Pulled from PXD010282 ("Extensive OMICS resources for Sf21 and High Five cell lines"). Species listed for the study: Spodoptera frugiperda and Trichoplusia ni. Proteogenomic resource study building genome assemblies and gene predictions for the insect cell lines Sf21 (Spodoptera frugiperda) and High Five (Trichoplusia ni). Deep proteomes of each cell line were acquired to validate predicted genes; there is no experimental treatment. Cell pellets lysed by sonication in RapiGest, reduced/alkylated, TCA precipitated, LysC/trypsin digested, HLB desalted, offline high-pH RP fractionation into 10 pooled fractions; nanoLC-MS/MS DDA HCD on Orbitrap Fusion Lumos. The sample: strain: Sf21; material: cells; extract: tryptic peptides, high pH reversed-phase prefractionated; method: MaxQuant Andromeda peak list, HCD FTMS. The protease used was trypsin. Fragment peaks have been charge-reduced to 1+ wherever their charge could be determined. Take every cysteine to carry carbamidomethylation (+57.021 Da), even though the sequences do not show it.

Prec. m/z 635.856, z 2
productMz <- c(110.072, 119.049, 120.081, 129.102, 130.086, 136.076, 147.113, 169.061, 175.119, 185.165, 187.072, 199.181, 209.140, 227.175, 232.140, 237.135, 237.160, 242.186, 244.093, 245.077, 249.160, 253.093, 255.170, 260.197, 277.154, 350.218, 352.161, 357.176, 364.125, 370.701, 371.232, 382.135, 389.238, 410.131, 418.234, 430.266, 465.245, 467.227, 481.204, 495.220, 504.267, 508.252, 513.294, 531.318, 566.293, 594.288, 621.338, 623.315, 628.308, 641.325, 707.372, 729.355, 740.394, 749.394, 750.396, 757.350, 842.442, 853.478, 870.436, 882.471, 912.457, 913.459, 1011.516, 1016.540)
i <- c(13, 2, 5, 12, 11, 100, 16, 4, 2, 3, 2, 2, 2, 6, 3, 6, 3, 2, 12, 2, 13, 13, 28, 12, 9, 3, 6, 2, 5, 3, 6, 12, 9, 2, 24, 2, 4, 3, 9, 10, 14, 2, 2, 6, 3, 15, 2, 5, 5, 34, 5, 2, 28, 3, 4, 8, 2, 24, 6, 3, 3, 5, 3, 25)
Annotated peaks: 147.113: y1, 260.197: y2, 389.238: y3, 504.267: y4, 641.325: y5, 740.394: y6, 370.701: y6^2+, 853.478: y7, 1016.540: y8, 255.170: b2, 418.234: b3, 531.318: b4, 882.471: b7, 1011.516: b8, 129.102: y1-H2O, 130.086: y1-NH3, 242.186: y2-H2O, 371.232: y3-H2O, 623.315: y5-H2O, 237.160: b2-H2O, 227.175: a2, 209.140: internal VH-CO, 237.135: internal VH, 245.077: internal DE, 249.160: internal IY-CO, 253.093: internal HD, 277.154: internal IY, 350.218: internal LVH, 352.161: internal VHD, 364.125: internal HDE-H2O, 382.135: internal HDE, 465.245: internal LVHD, 481.204: internal VHDE, 495.220: internal HDEL, 110.072: H immonium, 136.076: Y immonium
Assignment: (fo)-IIYLVHDELK
Reliability: good, 90%
Chemical formula: C60H95N13O17
Monoisotopic mass: 1269.6969 Da
Order not fixed by the main ion series: I1-I2